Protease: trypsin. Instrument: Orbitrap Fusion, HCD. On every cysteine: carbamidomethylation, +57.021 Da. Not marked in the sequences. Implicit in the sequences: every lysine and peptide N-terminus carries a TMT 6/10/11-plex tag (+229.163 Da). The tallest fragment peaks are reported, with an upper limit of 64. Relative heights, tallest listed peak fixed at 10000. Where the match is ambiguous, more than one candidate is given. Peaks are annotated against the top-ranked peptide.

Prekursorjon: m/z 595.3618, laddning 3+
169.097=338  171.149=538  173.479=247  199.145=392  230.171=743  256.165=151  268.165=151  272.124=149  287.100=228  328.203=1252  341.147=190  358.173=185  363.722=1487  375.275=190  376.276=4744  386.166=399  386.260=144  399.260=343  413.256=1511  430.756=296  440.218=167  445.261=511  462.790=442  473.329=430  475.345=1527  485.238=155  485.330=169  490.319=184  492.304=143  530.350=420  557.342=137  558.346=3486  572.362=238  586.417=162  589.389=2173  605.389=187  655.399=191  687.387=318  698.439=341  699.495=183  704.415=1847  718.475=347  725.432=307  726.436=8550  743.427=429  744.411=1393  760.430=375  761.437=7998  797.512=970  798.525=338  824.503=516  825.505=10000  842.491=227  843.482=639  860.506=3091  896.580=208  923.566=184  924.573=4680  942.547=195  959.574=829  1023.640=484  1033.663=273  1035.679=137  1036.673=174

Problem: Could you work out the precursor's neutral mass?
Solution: Neutral mass: 1783.064 Da; formula: (m/z − 1.00728) × 3.

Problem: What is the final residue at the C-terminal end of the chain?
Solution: Lysine, symbol K.

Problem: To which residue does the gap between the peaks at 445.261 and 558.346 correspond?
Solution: It works out to 113.085, which fits leucine or isoleucine (L/I) (residue mass 113.084).

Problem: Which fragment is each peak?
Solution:
| m/z | ion |
|---|---|
| 376.276 | y1 +K |
| 475.345 | y2 +V |
| 589.389 | y3 +N |
| 704.415 | y4 +D |
| 761.437 | y5 +G |
| 860.506 | y6 +V |
| 430.756 | y6++ |
| 959.574 | y7 +V |
| 445.261 | b2 +TN |
| 558.346 | b3 +L |
| 655.399 | b4 +P |
| 726.436 | b5 +A |
| 825.505 | b6 +V |
| 924.573 | b7 +V |
| 1023.640 | b8 +V |
| 572.362 | y3-NH3 |
| 687.387 | y4-NH3 |
| 743.427 | y5-H2O |
| 744.411 | y5-NH3 |
| 842.491 | y6-H2O |
| 843.482 | y6-NH3 |
| 942.547 | y7-NH3 |
| 530.350 | a3 |
| 698.439 | a5 |
| 797.512 | a6 |
| 896.580 | a7 |
| 169.097 | internal-PA |
| 171.149 | internal-VV-CO |
| 199.145 | internal-VV |
| 256.165 | internal-VVG |
| 268.165 | internal-PAV |
| 272.124 | internal-VGD |
| 287.100 | internal-GDN |
| 386.166 | internal-VGDN |
| 230.171 | cleaved tag |

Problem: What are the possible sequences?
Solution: TNLPAVVVGDNVK
Assignment confidence: 99%

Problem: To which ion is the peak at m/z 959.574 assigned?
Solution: The annotation at m/z 959.574 is y7, which stands for the last 7 residues (VVGDNVK), charge 1+.

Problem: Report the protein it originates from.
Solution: Uncharacterized protein (CHLRE_17g734450v5, A8IW44), residues 41 to 53.